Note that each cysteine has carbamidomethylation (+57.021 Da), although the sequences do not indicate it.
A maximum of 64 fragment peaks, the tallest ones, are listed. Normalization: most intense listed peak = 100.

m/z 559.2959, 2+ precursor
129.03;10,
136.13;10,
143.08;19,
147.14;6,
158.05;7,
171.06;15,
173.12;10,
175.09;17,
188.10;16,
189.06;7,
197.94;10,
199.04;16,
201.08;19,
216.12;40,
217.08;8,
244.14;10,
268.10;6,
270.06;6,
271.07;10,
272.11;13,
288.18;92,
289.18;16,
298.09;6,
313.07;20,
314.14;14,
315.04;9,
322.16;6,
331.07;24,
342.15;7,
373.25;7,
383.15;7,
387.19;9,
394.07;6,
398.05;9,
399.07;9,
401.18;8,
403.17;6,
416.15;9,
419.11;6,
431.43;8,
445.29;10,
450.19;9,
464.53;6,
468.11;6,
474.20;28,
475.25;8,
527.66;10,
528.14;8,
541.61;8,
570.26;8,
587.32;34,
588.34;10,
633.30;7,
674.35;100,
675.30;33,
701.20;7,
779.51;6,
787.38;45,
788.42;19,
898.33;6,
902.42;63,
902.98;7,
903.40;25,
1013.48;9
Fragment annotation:
m/z 175.09: y1 +R
m/z 288.18: y2 +L
m/z 403.17: y3 +D
m/z 474.20: y4 +A
m/z 587.32: y5 +L
m/z 674.35: y6 +S
m/z 787.38: y7 +I
m/z 902.42: y8 +D
m/z 216.12: b2 +NT
m/z 331.07: b3 +D
m/z 158.05: y1-17
m/z 271.07: y2-17
m/z 570.26: y5-17
m/z 199.04: b2-17
m/z 313.07: b3-18
m/z 188.10: a2
m/z 416.15: a4
m/z 475.25: y4 M+1
m/z 588.34: y5 M+1
m/z 675.30: y6 M+1
m/z 788.42: y7 M+1
Putative IDs:
1) NTDISLADLR (confident, 99%)
Modifications: none
Theoretical neutral mass: 1116.5775 Da
Precursor mass error: -0.2 ppm
From protein: Pentapeptide repeat (Tery_4098, Q10XB8)
Taxon: Trichodesmium erythraeum
Measured neutral mass: 1116.577 Da

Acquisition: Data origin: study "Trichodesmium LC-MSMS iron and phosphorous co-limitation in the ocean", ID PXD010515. This one is from Trichodesmium erythraeum IMS101. Recorded for this sample: strain: IMS101. Proteolytic enzyme: trypsin. For these measurements the instrument was Orbitrap Fusion. Expect fragment mass errors of up to 0.5 m/z.